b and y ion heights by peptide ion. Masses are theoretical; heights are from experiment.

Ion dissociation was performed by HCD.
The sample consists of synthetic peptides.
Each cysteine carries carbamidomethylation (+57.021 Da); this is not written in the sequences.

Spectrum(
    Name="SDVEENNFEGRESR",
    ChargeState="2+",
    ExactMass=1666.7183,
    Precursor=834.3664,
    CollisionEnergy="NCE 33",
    ms2={175.119: (0.10, "y1"), 203.066: (0.06, "b2"), 262.151: (0.35, "y2"), 302.135: (0.09, "b3"), 391.194: (0.05, "y3"), 431.177: (0.06, "b4"), 440.717: (0.01, "y7++"), 497.739: (0.03, "y8++"), 554.760: (0.20, "y9++"), 560.220: (0.03, "b5"), 604.316: (0.11, "y5"), 619.281: (0.18, "y10++"), 683.803: (0.05, "y11++"), 733.337: (1.00, "y12++"), 788.306: (0.01, "b7"), 790.850: (0.02, "y13++"), 880.427: (0.01, "y7"), 935.374: (0.01, "b8"), 1277.539: (0.02, "b11"), 1406.582: (0.08, "b12"), 1465.667: (0.01, "y12"), 1493.614: (0.02, "b13")}
)

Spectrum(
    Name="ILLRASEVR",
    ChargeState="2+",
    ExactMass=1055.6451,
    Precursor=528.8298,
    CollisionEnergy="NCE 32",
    ms2={175.119: (0.37, "y1"), 227.175: (0.15, "b2"), 274.187: (1.00, "y2"), 359.204: (0.02, "y6++"), 403.230: (0.03, "y3"), 415.746: (0.06, "y7++"), 472.288: (0.03, "y8++"), 490.262: (0.04, "y4"), 496.361: (0.05, "b4"), 561.299: (0.13, "y5"), 654.430: (0.03, "b6"), 783.472: (0.87, "b7"), 882.541: (0.14, "b8")}
)

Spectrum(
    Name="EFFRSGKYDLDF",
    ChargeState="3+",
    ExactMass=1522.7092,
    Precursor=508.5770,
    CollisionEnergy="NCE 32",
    ms2={166.086: (1.00, "y1"), 277.118: (0.02, "b2"), 281.113: (0.19, "y2"), 508.253: (0.06, "b8++"), 550.772: (0.02, "y9++"), 565.767: (0.08, "b9++"), 580.288: (0.03, "b4"), 622.309: (0.03, "b10++"), 624.306: (0.10, "y10++"), 667.320: (0.01, "b5"), 679.822: (0.08, "b11++"), 697.841: (0.04, "y11++"), 852.436: (0.07, "b7"), 1015.500: (0.01, "b8"), 1130.526: (0.02, "b9")}
)

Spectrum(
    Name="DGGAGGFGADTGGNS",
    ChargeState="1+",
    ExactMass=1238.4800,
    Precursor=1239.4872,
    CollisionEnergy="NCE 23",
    ms2={334.136: (0.03, "y4"), 358.136: (0.02, "b5"), 415.157: (0.04, "b6"), 435.183: (0.13, "y5"), 550.210: (0.15, "y6"), 562.226: (0.24, "b7"), 619.247: (0.13, "b8"), 621.247: (0.22, "y7"), 678.269: (1.00, "y8"), 690.284: (0.66, "b9"), 805.311: (0.74, "b10"), 825.337: (0.43, "y9"), 882.359: (0.44, "y10"), 906.359: (0.70, "b11"), 939.380: (0.90, "y11"), 963.380: (0.34, "b12"), 1010.417: (0.22, "y12"), 1020.402: (0.33, "b13"), 1067.439: (0.30, "y13"), 1124.460: (0.11, "y14"), 1134.445: (0.71, "b14")}
)

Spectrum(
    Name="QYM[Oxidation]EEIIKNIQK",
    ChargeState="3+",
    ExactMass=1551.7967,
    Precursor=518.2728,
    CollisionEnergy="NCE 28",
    ms2={147.113: (0.29, "y1"), 275.171: (0.04, "y2"), 315.700: (0.12, "y5++"), 372.242: (0.17, "y6++"), 428.784: (0.25, "y7++"), 493.306: (0.33, "y8++"), 502.298: (0.25, "y4"), 557.827: (0.92, "y9++"), 630.393: (0.29, "y5"), 631.345: (1.00, "y10++"), 639.824: (0.08, "b10++"), 703.853: (0.04, "b11++"), 712.876: (0.25, "y11++"), 743.477: (0.17, "y6"), 856.561: (0.04, "y7")}
)

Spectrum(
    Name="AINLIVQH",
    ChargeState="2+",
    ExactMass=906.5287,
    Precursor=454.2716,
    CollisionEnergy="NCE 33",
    ms2={156.077: (1.00, "y1"), 185.128: (0.24, "b2"), 284.135: (0.17, "y2"), 299.171: (0.22, "b3"), 383.204: (0.30, "y3"), 412.255: (0.02, "b4"), 496.288: (0.24, "y4"), 609.372: (0.08, "y5"), 723.415: (0.19, "y6")}
)

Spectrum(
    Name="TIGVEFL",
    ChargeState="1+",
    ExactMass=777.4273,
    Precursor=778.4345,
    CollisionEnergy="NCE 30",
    ms2={132.102: (0.38, "y1"), 215.139: (0.39, "b2"), 272.160: (0.65, "b3"), 279.170: (0.49, "y2"), 371.229: (0.72, "b4"), 408.213: (0.43, "y3"), 500.271: (1.00, "b5"), 564.303: (0.29, "y5"), 647.340: (0.57, "b6")}
)

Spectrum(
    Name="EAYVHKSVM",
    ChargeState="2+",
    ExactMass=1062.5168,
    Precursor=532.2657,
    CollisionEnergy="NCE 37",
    ms2={150.058: (0.84, "y1"), 201.087: (0.64, "b2"), 249.127: (0.16, "y2"), 301.160: (0.23, "y5++"), 336.159: (0.02, "y3"), 350.694: (0.14, "y6++"), 364.150: (0.25, "b3"), 432.226: (0.12, "y7++"), 457.740: (0.03, "b8++"), 463.219: (0.02, "b4"), 464.254: (0.69, "y4"), 467.744: (0.08, "y8++"), 600.278: (0.09, "b5"), 601.313: (1.00, "y5"), 700.381: (0.26, "y6"), 728.373: (0.09, "b6"), 815.405: (0.10, "b7"), 863.444: (0.13, "y7"), 914.473: (0.03, "b8")}
)